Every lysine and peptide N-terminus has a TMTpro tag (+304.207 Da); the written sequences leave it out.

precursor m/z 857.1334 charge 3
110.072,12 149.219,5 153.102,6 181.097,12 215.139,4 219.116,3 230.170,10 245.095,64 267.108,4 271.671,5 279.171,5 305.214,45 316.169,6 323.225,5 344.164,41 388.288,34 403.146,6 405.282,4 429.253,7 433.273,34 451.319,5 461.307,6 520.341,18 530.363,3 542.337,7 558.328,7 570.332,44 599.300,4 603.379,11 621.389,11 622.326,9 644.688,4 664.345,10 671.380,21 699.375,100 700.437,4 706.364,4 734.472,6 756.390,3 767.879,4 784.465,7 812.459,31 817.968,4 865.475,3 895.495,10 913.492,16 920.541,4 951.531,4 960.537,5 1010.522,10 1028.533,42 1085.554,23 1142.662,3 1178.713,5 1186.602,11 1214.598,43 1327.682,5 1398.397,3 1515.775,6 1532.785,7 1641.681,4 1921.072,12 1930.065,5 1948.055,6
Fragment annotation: 279.171 (y2 +LF), 622.326 (y5 +PM[Oxidation]V), 433.273 (b1 +Q), 570.332 (b2 +H), 699.375 (b3 +E), 812.459 (b4 +I), 1028.533 (b6 +TD), 1085.554 (b7 +G), 1214.598 (b8 +E), 1327.682 (b9 +I), 664.345 (b9++), 1515.775 (b11 +TS), 1948.055 (b12 +K), 558.328 (y5-CH4SO), 1178.713 (y8-CH4SO), 895.495 (b5-H2O), 1010.522 (b6-H2O), 1930.065 (b12-H2O), 405.282 (a1), 542.337 (a2), 671.380 (a3), 784.465 (a4), 1186.602 (a8), 215.139 (int. IT), 245.095 (int. PM[Oxidation]), 267.108 (int. HE), 344.164 (int. PM[Oxidation]V), 403.146 (int. TDGE), 520.341 (int. SK), 530.363 (int. KP), 603.379 (int. TSK-H2O), 621.389 (int. TSK), 734.472 (int. ITSK), 110.072 (immonium H), 305.214 (tag ion)
First choice: QHEITDGEITSKPM[Oxidation]VLF
Probability: 80%
Lower-ranked matches: QHEITDGEITSKP[Oxidation]MVLF 20%
Taxon: Mus musculus
Neutral mass: 2568.378 Da

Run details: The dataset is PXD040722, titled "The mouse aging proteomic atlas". The material is from Mus musculus. Recorded for this sample: strain: C57BL/6J; genotype: wild type; mixed in run: ages 6, 15, 24 and 30 months. Protease for the digest: trypsin. The data come from Orbitrap Fusion Lumos.